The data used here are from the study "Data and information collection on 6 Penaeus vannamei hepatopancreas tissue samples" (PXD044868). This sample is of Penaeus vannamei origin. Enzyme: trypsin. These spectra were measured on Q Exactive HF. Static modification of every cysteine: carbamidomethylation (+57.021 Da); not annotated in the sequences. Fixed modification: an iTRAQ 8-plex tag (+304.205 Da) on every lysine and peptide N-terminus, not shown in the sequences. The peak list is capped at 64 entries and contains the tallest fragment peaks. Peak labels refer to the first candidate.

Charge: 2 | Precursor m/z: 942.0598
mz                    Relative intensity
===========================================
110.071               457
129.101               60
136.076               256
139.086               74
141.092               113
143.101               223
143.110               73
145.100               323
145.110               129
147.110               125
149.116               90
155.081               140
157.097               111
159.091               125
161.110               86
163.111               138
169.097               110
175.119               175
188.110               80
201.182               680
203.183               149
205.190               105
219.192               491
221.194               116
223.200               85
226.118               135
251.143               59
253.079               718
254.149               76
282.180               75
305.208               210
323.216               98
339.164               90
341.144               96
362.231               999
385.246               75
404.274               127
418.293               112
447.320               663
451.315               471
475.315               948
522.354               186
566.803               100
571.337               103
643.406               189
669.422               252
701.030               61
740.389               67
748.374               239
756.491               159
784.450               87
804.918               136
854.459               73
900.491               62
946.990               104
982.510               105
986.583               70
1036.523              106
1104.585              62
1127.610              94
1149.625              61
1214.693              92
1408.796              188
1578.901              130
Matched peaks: [(451.315, "y1 +K"), (522.354, "y2 +A"), (669.422, "y3 +F"), (784.450, "y4 +D"), (1408.796, "y10"), (362.231, "b1 +G"), (475.315, "b2 +L"), (643.406, "b4 +PA"), (756.491, "b5 +I"), (986.583, "b7 +TE"), (1214.693, "b9 +LD"), (447.320, "a2"), (282.180, "int(LPA)")]
What it could be:
  GLPAITELDFAK | secure
Mods: only the fixed ones
Chemical formula: C73[13C]14H143N19[15N]2O24
Precursor error: +1.3 ppm
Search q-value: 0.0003
Source protein: Putative calcium uptake protein 3, mitochondrial isoform X1 (C7M84_009559, A0A423T6L2)
Location: 19-30
Neutral mass: 1882.105 Da
Order taken from the database: P3-A4, T6-E7